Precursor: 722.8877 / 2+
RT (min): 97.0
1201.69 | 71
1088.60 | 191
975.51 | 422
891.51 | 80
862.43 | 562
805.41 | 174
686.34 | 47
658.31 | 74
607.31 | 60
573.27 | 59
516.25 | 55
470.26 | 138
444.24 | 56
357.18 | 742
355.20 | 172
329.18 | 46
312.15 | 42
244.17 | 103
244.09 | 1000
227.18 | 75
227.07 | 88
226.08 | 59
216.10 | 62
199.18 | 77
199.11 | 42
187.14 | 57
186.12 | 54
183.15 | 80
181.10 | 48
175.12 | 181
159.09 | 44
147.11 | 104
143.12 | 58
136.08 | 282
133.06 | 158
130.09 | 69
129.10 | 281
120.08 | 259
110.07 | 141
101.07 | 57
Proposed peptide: DQLLLGPTYAT(fo)PK, probable, 90%
Calculated mass: 1443.7609 Da
Intensity explained: 78%
Bond coverage: 9 of 12
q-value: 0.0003
Protein: Trifunctional enzyme subunit beta, mitochondrial (Hadhb, Q99JY0)
Location: 350-362
Organism: Mus musculus
Stretches of unproven order: D1-Q2, P7-T8, A10-T11
Assignments:
| m/z | ion |
|---|---|
| 244.09 | b2 |
| 357.18 | b3 |
| 862.43 | y8 |
| 975.51 | y9 |
| 136.08 | imm Y |
| 129.10 | y1-H2O |
| 1088.60 | y10 |
| 805.41 | y7 |
| 355.20 | y3-H2O |
| 470.26 | b4 |
| 147.11 | y1 |
| 244.17 | y2 |
| 227.07 | b2-NH3 |
| 199.18 | int(LL-CO) |
| 227.18 | int(LL) |
| 1201.69 | y11 |
| 130.09 | y1-NH3 |
| 216.10 | a2 |
| 607.31 | y5 |
| 226.08 | b2-H2O |
| 101.07 | imm Q |
| 444.24 | y4 |
| 181.10 | int(PT-H2O) |
| 329.18 | a3 |
| 199.11 | int(PT) |

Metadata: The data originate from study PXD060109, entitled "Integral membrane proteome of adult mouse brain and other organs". Sample: Mus musculus. Sample conditions: genotype: wild type; material: heart; extract: integral membrane fraction (carbonate-extracted); time: adult. enzyme=trypsin.